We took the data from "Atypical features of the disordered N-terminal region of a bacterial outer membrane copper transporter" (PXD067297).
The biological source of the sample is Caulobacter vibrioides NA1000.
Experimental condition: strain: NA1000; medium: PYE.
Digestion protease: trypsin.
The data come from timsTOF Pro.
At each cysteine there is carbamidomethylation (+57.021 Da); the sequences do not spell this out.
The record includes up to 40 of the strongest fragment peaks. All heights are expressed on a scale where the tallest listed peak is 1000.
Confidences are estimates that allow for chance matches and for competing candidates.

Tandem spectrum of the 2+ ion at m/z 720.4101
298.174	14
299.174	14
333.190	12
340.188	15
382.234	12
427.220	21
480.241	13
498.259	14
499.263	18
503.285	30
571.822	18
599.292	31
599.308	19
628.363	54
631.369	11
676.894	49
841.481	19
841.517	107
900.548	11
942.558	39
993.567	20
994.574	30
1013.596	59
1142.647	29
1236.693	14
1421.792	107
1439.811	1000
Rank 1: SPIEATPLKGLEGK
ID confidence: confident, 99%
Modifications: none
Elemental formula: C64H110N16O21
Calculated mass: 1438.8031 Da
Mass error: +1.7 ppm
Explained intensity: 86%
Bonds covered: 10 of 13
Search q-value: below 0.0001
Protein: tRNA/rRNA methyltransferase (CCNA_01691, A0A0H3C8K3)
Observed mass: 1438.806 Da
Peaks accounted for: {"503.285": "y5", "631.369": "y6", "841.517": "y8", "942.558": "y9", "1013.596": "y10", "1142.647": "y11", "571.822": "y11^2+", "628.363": "y12^2+", "676.894": "y13^2+", "298.174": "b3", "427.220": "b4", "498.259": "b5", "599.308": "b6", "994.574": "b10", "1236.693": "b12", "480.241": "b5-18", "1439.811": "prec", "340.188": "internal-PIE"}